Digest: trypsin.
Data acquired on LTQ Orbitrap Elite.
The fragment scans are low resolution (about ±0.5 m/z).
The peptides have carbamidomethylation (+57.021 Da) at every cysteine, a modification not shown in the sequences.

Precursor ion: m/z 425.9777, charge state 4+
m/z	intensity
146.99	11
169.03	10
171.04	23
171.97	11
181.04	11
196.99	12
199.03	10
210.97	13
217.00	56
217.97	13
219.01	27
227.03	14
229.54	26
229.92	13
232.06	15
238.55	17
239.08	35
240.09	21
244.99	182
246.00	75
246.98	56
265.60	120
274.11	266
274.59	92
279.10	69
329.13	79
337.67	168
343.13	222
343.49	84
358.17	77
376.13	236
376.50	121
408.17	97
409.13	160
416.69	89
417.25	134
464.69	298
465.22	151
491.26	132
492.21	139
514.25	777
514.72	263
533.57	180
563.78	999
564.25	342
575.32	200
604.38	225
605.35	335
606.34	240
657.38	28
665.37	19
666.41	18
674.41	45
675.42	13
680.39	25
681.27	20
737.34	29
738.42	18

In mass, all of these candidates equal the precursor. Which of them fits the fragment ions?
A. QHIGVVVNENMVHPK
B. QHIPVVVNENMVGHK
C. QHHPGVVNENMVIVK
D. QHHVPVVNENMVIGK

QHIPVVVNENMVGHK, choice B. The b and y ion matches total 2 for A, 15 for B, 7 for C and 3 for D.

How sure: 0.99
Peaks accounted for:
171.04: y3^2
343.13: y6^2 or y9^3
376.50: y10^3
408.17: y7^2
464.69: y8^2
514.25: y9^2
563.78: y10^2
575.32: b5
604.38: y11-H2O^2
657.38: b6-NH3
674.41: b6
675.42: b6+i